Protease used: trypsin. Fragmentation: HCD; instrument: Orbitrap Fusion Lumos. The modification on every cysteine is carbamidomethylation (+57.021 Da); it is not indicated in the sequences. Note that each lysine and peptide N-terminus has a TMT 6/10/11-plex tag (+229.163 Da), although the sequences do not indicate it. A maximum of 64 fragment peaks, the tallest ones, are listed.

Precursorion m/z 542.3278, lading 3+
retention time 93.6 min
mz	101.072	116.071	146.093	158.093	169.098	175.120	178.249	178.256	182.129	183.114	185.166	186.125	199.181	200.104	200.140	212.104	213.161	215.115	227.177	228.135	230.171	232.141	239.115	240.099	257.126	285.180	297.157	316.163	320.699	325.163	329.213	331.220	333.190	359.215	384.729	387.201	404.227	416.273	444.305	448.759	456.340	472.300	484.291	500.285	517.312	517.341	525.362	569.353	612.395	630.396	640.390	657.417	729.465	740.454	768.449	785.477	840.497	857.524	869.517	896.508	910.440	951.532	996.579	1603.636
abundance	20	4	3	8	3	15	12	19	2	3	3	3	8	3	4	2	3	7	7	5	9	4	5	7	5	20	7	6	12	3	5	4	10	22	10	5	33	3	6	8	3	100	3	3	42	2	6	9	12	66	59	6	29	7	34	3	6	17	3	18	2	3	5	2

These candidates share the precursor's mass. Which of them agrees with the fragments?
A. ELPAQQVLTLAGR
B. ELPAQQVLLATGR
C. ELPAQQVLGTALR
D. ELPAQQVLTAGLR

Candidate B. For the b and y ions, the match counts are 12 for A, 14 for B, 11 for C and 11 for D.

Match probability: 99%
Explained peaks: 175.12 y1 | 232.14 y2 | 333.19 y3 | 404.23 y4 | 517.31 y5 | 630.40 y6 | 729.47 y7 | 857.52 y8 | 359.22 b1 | 472.30 b2 | 569.35 b3 | 640.39 b4 | 768.45 b5 | 896.51 b6 | 158.09 y1-NH3 | 215.12 y2-NH3 | 316.16 y3-NH3 | 387.20 y4-NH3 | 500.29 y5-NH3 | 840.50 y8-NH3 | 484.29 y9-H2O(2+) | 331.22 a1 | 444.31 a2 | 612.40 a4 | 740.45 a5 | 169.10 internal PA | 185.17 internal VL-CO | 199.18 internal LL-CO | 200.10 internal AQ | 200.14 internal QV-CO | 213.16 internal VL | 227.18 internal LL | 228.14 internal QV | 257.13 internal QQ | 297.16 internal PAQ | 101.07 immonium Q | 230.17 cleaved tag